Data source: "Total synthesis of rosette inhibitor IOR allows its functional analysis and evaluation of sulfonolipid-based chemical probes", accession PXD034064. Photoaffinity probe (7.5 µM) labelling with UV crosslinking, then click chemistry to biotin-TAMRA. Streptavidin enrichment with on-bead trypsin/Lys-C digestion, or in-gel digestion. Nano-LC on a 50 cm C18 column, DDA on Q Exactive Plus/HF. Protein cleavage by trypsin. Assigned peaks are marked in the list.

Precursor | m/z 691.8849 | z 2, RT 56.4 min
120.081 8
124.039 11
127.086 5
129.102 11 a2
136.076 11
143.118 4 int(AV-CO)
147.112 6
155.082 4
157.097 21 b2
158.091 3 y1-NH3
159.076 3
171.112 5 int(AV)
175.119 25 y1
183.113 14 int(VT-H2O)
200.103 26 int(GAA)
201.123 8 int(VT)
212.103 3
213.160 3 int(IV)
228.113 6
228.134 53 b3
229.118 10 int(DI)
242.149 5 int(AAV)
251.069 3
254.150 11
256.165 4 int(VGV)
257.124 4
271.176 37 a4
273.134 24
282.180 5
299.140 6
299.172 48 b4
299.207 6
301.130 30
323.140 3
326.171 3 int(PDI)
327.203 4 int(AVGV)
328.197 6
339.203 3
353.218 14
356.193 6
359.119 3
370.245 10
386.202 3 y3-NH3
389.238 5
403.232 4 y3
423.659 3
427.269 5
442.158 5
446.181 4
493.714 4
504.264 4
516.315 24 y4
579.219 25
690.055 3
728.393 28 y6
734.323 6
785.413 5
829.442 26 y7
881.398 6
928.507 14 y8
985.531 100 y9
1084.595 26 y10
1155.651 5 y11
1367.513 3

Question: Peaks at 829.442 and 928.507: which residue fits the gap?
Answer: The step is 99.065; valine (V) has residue mass 99.068 and matches it.

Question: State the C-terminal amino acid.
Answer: Arginine, i.e. R.

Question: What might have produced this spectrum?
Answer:
  VGAAVGVTPDIVER (confident, 99%)

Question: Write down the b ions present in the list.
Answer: b2, b3 and b4.

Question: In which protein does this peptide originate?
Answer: Inosine-5'-monophosphate dehydrogenase (guaB, A0A918PQE3, Echinicola pacifica), residues 223 to 236.

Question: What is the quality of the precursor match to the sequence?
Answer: m/z (calc) = 691.8855; error = -0.9 ppm.